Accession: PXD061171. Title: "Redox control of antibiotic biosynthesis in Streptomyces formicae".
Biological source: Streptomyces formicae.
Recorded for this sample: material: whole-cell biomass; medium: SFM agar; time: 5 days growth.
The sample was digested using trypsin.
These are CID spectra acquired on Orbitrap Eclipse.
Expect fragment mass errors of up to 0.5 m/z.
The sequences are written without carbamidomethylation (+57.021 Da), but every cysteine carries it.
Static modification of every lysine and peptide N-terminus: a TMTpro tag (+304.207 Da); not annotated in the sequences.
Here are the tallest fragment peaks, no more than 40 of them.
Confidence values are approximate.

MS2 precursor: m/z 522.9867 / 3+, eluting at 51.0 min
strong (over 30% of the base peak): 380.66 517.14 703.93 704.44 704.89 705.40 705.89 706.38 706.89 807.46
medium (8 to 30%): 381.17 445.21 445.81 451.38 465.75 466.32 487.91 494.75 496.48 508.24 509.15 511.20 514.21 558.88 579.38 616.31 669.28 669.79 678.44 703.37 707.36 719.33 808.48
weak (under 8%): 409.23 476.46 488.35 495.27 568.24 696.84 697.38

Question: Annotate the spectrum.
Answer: 380.66 [b4++], 807.46 [y5], 517.14 [prec-H2O+++], 445.21 [b5++], 579.38 [y3], 558.88 [b8++], 451.38 [y1], 494.75 [b6++], 678.44 [y4], 808.48 [y5 isotope], 488.35 [y7-H2O++]

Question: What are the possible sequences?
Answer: RIADEVGAK
P(correct): 99%

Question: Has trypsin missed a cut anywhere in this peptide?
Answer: Yes, 1; the enzyme did not cut after R1.

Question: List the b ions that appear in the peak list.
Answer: b4, b5, b6 and b8.

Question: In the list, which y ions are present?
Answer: y1, y3, y4 and y5.